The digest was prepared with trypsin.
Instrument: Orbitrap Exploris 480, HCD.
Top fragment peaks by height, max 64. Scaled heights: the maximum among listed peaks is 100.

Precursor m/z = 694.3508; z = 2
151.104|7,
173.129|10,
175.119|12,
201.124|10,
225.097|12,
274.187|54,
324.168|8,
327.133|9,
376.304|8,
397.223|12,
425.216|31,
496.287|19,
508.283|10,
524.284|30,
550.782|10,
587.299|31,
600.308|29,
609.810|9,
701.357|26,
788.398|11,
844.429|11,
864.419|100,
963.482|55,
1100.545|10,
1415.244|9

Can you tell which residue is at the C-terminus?
R, that is, arginine.

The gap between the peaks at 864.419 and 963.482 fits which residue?
The gap equals 99.063 and corresponds to valine (V), which has a residue mass of 99.068.

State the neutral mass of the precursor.
A neutral mass of 1386.687 Da follows from (m/z − 1.00728) × 2.

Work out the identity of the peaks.
175.12	y1 +R
274.19	y2 +V
600.31	y5 +PND
701.36	y6 +T
864.42	y7 +Y
963.48	y8 +V
1100.55	y9 +H
550.78	y9++
201.12	b2 +SL
425.22	b4 +SH
524.28	b5 +V
788.40	b7 +YT
173.13	a2
496.29	a5
225.10	internal SH
324.17	internal SHV

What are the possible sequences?
  SLSHVYTPNDVR (99%)